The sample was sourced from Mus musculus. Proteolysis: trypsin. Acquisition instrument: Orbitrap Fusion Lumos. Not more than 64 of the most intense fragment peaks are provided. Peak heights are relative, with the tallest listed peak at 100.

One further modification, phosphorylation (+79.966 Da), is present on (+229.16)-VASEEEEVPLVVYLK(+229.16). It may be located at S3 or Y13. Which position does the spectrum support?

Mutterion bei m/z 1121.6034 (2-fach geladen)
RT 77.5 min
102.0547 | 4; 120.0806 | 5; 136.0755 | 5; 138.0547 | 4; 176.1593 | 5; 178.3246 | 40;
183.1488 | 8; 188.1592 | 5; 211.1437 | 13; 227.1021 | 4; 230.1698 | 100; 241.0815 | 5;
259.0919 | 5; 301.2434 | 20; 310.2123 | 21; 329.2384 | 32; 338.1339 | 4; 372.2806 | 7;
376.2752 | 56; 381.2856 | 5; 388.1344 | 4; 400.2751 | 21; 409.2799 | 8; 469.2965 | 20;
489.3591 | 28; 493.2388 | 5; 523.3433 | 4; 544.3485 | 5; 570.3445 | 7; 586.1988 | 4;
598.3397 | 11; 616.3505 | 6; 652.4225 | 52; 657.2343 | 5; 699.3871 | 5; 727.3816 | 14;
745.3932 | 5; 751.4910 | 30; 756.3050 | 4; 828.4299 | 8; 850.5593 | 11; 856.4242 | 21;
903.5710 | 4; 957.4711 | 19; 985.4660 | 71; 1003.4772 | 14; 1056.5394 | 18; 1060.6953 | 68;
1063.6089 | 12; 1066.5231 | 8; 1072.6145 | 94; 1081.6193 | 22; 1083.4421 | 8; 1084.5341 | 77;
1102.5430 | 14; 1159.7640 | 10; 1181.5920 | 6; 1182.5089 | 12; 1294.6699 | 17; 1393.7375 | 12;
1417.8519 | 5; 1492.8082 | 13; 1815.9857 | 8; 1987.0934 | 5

The position is S3, as in (+229.16)-VAS(+79.97)EEEEVPLVVYLK(+229.16). Looking at y3 at 652.4225, y4 at 751.4910 and y7 at 1060.6953, the match is with S3, not with Y13.

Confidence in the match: 99%
Peak labels: immonium E = 102.0547 | immonium Y = 136.0755 | int. PL-CO = 183.1488 | int. PL = 211.1437 | cleaved tag = 230.1698 | int. EE-H2O = 241.0815 | int. EE = 259.0919 | a1 = 301.2434 | int. VPL = 310.2123 | b1 = 329.2384 | a2 = 372.2806 | y1 = 376.2752 | int. EEE = 388.1344 | b2 = 400.2751 | int. VPLV = 409.2799 | b3-H3PO4 = 469.2965 | y2 = 489.3591 | b4-H3PO4 = 598.3397 | y3 = 652.4225 | b5-H3PO4 = 727.3816 | y4 = 751.4910 | y5 = 850.5593 | b6-H3PO4 = 856.4242 | b7-H3PO4 = 985.4660 | y7 = 1060.6953 | precursor-H3PO4^2 = 1072.6145 | b7 = 1083.4421 | b8-H3PO4 = 1084.5341 | y8 = 1159.7640 | b9-H3PO4 = 1181.5920 | b8 = 1182.5089 | b10-H3PO4 = 1294.6699 | b11-H3PO4 = 1393.7375 | y10 = 1417.8519 | b12-H3PO4 = 1492.8082 | y14-H3PO4 = 1815.9857